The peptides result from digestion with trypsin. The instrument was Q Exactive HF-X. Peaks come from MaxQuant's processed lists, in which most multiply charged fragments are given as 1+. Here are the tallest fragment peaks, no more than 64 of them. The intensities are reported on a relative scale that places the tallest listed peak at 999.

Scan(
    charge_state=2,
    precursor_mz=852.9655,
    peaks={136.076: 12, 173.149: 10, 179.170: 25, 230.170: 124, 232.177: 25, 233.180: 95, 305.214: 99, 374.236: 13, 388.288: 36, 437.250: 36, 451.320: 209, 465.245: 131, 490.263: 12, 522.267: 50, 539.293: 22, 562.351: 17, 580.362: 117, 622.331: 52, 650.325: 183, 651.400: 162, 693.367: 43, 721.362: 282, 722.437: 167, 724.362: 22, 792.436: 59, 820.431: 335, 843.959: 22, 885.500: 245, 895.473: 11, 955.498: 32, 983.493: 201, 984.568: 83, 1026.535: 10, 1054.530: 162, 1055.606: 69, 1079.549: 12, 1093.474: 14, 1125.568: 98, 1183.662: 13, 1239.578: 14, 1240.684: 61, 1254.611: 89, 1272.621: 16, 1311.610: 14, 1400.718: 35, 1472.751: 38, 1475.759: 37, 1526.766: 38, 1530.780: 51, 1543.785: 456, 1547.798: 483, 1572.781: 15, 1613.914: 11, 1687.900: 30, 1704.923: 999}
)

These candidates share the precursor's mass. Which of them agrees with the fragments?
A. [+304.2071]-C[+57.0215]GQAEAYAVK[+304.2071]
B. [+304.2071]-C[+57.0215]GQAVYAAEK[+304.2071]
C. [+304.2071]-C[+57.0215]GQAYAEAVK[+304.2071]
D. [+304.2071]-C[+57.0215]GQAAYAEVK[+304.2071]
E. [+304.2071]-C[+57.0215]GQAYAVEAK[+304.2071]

The answer is [+304.2071]-C[+57.0215]GQAVYAAEK[+304.2071], option B. Ion types: b and y; matched: 10 for A, 18 for B, 10 for C, 10 for D and 12 for E.

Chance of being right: 99%
Assignments: 451.320 is y1; 580.362 is y2; 651.400 is y3; 722.437 is y4; 885.500 is y5; 984.568 is y6; 1055.606 is y7; 1183.662 is y8; 1240.684 is y9; 465.245 is b1; 522.267 is b2; 650.325 is b3; 721.362 is b4; 820.431 is b5; 983.493 is b6; 1054.530 is b7; 1125.568 is b8; 1254.611 is b9; 562.351 is y2-H2O; 437.250 is a1; 622.331 is a3; 693.367 is a4; 792.436 is a5; 955.498 is a6; 1026.535 is a7; 843.959 is prec-H2O 2+; 1704.923 is prec; 136.076 is Y immonium; 305.214 is tag ion